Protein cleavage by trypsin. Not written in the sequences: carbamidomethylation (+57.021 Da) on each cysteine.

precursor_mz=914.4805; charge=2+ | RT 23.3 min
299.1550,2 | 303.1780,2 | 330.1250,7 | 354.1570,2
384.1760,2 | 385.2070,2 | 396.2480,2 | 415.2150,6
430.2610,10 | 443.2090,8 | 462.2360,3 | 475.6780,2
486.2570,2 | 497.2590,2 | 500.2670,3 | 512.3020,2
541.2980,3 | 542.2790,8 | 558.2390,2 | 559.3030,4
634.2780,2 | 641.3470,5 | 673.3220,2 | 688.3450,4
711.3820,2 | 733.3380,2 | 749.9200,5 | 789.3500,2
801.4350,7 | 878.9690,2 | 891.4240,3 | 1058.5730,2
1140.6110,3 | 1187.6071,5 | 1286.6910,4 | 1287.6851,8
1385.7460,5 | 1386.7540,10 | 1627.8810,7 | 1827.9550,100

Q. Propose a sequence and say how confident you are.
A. {"AEELVVEEKLEEPSVK": "99%"}

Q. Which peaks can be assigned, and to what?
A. prec 1827.9550 | y4 430.2610 | b5 542.2790 | b4 443.2090 | b3 330.1250 | y14 1627.8810 | y7 801.4350 | a4 415.2150 | b6 641.3470 | y12 1385.7460 | y10 1187.6071 | y13^2+ 749.9200 | y11 1286.6910 | y5 559.3030 | y6 688.3450 | y5-18 541.2980 | internal-EEKL 500.2670 | b10 1140.6110 | y15^2+ 878.9690 | internal-VEEK 486.2570 | y9 1058.5730

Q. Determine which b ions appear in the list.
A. b3, b4, b5, b6 and b10.

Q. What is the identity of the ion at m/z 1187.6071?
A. The annotation at m/z 1187.6071 is y10, which stands for the last 10 residues (EEKLEEPSVK), charge 1+.

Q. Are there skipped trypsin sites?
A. The missed-cleavage count is 1, with no cut after K9.

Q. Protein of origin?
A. Titin isoform X1 (LOC107827382, A0A1S4D973, Nicotiana tabacum), residues 2292 to 2307.